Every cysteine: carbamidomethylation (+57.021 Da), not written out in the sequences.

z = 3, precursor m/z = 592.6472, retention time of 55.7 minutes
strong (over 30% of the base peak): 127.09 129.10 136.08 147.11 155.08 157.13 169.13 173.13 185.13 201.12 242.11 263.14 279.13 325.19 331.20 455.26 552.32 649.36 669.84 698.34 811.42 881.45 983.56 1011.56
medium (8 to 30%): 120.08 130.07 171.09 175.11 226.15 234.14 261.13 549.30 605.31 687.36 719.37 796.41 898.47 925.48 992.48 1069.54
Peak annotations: 147.11 [y1+]; 234.14 [y2+]; 331.20 [y3+]; 687.36 [y6+]; 881.45 [y8+]; 605.31 [y11++]; 669.84 [y12++]; 719.37 [y13++]; 796.41 [y15++]; 129.10 [y1-H2O+]; 279.13 [y5-NH3++]; 992.48 [y9-NH3+]; 549.30 [b6-H2O+]; 157.13 [a2+]
Putative IDs:
* ALGPVESLQGHLQDPSK	secure, 99%
Precursor error: -0.9 ppm
From protein: Lethal(2) giant larvae protein homolog 1 (Llgl1, Q80Y17)
Species: Mus musculus

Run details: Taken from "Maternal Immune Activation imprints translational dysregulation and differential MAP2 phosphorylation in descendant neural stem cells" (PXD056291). The sample analysed here came from Mus musculus. Experimental condition: material: neural stem cell line from fetal forebrain. The proteins had been digested by trypsin. The instrument in this experiment was Q Exactive.